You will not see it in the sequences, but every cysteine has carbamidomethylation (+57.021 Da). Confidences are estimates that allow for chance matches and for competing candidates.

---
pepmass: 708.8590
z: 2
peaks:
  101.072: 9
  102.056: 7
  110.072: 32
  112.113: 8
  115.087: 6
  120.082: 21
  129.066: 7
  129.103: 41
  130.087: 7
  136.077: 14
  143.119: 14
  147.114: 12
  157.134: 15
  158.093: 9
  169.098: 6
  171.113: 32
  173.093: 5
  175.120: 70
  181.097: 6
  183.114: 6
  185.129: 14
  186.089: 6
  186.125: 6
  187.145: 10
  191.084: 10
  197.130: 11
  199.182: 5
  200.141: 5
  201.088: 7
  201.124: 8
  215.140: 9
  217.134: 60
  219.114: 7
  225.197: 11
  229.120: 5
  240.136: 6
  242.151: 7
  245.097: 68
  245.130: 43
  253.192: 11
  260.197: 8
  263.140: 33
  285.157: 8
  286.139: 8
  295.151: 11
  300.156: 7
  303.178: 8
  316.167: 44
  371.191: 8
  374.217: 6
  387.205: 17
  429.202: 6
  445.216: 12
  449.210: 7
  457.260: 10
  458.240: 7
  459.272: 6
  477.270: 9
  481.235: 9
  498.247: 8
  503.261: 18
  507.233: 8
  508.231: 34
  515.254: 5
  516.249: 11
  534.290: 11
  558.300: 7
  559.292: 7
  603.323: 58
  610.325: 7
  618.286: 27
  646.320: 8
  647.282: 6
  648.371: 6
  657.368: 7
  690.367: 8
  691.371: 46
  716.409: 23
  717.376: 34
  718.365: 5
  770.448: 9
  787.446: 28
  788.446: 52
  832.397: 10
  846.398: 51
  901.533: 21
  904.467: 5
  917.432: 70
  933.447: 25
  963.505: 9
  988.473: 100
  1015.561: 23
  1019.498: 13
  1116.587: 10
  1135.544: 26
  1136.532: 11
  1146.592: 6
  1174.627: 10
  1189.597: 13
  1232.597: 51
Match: IAPFAAEVDEQAR, confident, 99%
Chemical formula: C62H97N17O21; Mass error: -0.7 ppm; Intensity explained: 33%; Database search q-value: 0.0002; Protein match: Acyl-CoA dehydrogenase (acdA6, A0ABY3ZAD0); Order not shown by the fragments: I1-A2, E7-V8, Q11-A12
Labelled peaks: 101.072 = imm. Q, 102.056 = imm. E, 120.082 = imm. F, 157.134 = a2, 158.093 = y1-NH3, 175.120 = y1, 185.129 = b2, 300.156 = int. AEV, 316.167 = int. APF, 371.191 = int. AAEV, 374.217 = y3, 387.205 = int. APFA, 503.261 = y4, 516.249 = int. PFAAE, 618.286 = y5, 846.398 = y7, 917.432 = y8, 988.473 = y9, 1135.544 = y10, 1232.597 = y11

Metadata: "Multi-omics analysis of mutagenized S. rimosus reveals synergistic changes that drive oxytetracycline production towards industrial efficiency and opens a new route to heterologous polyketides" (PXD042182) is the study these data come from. Sample origin: Streptomyces rimosus subsp. rimosus. Conditions of this sample: material: cells. Proteolytic enzyme: trypsin. These spectra were measured on Q Exactive HF. Charge deconvolution was applied to those fragments whose charge was readable.